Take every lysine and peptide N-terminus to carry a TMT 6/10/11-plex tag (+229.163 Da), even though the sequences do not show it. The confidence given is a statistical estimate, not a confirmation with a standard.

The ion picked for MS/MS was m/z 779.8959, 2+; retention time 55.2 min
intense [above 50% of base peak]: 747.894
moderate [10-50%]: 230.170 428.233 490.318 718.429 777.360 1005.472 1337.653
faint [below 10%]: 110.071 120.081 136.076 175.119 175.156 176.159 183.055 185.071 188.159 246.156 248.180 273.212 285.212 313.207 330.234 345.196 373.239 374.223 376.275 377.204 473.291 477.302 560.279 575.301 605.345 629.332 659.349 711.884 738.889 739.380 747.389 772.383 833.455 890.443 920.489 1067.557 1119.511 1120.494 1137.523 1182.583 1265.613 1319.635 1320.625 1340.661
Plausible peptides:
- M[Oxidation]DFSDIDNK, high, 99%
Formula: C61[13C]8H109N13[15N]2O23S | Theoretical neutral mass: 1557.7751 Da | Matched intensity: 70% | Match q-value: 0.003 | Species: Plasmodium falciparum | Residues whose order the peaks leave open: none
Peak labels: 120.081 [imm F], 230.170 [intact tag], 376.275 [y1], 377.204 [b1], 428.233 [b2-CH4SO], 473.291 [y2-NH3], 490.318 [y2], 575.301 [b3-CH4SO], 605.345 [y3], 718.429 [y4], 747.894 [prec-CH4SO++], 777.360 [b5-CH4SO], 833.455 [y5], 890.443 [b6-CH4SO], 920.489 [y6], 1005.472 [b7-CH4SO], 1067.557 [y7], 1119.511 [b8-CH4SO], 1182.583 [y8]

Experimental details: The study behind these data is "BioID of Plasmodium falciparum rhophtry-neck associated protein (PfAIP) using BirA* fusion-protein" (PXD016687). Taxonomy: Plasmodium falciparum. The sample: material: schizont-infected erythrocytes; genotype: PfAIP-2xFKBP-GFP with mCherry-FRB-BirA* ligase; extract: streptavidin enrichment of biotinylated proteins; method: TMT labelling, nanoLC-MS/MS Q Exactive Plus, positive DDA; mixed samples: rapalog-treated and untreated. Digested with trypsin.